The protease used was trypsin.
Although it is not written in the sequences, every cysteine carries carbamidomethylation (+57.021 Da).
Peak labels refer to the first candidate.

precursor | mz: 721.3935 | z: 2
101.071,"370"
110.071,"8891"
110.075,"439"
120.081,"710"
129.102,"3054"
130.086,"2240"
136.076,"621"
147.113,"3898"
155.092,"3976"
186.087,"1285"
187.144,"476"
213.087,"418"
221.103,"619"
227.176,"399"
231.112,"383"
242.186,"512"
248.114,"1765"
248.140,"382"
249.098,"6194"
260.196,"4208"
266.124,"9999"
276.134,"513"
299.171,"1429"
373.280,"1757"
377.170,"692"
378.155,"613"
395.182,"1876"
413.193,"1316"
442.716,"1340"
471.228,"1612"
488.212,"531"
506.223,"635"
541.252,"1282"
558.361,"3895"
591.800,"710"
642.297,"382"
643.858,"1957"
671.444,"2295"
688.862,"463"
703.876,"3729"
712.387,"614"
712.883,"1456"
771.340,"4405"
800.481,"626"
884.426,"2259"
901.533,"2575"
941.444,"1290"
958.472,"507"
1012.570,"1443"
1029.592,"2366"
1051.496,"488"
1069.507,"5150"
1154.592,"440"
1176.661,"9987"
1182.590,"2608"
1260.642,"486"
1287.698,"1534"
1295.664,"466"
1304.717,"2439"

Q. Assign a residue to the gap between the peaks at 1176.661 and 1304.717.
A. With a residue mass of 128.059, glutamine (Q) matches the gap of 128.056.

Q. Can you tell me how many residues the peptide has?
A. 12 residues.

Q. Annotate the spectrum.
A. 147.113 y1; 260.196 y2; 373.280 y3; 558.361 y5; 671.444 y6; 800.481 y7; 901.533 y8; 1029.592 y9; 1176.661 y10; 1304.717 y11; 266.124 b2; 413.193 b3; 541.252 b4; 642.297 b5; 771.340 b6; 884.426 b7; 442.716 b7^2; 941.444 b8; 471.228 b8^2; 1069.507 b9; 1182.590 b10; 591.800 b10^2; 1295.664 b11; 129.102 y1-H2O; 130.086 y1-NH3; 242.186 y2-H2O; 1012.570 y9-NH3; 1287.698 y11-NH3; 643.858 y11-H2O^2; 248.114 b2-H2O; 249.098 b2-NH3; 395.182 b3-H2O; 377.170 b6-H2O^2; 1051.496 b9-H2O; 1154.592 a10; 712.387 precursor-H2O^2; 712.883 precursor-NH3^2; 186.087 int(GQ); 227.176 int(LL); 248.140 int(QF-CO); 276.134 int(QF); 299.171 int(IGQ); 506.223 int(FQTE); 101.071 Q immonium; 110.071 H immonium; 120.081 F immonium

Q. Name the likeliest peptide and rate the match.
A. HQFQTEIGQLLK (0.99)

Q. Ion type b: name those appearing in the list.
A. b2, b3, b4, b5, b6, b7, b8, b9, b10 and b11.

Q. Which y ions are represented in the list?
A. y1, y2, y3, y5, y6, y7, y8, y9, y10 and y11.

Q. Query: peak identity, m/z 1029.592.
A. m/z 1029.592 represents y9, namely the last 9 residues (QTEIGQLLK), charge 1+.